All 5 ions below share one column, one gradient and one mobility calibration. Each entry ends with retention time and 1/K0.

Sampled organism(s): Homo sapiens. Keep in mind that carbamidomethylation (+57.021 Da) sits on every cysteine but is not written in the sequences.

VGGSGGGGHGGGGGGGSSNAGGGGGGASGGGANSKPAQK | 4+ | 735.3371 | 4.5 min | 0.969
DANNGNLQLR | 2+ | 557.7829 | 14.9 min | 0.837
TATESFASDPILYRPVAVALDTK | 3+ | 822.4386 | 37.3 min | 0.938
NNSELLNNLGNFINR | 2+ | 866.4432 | 38.9 min | 1.072
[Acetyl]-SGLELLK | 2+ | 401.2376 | 26.9 min | 0.753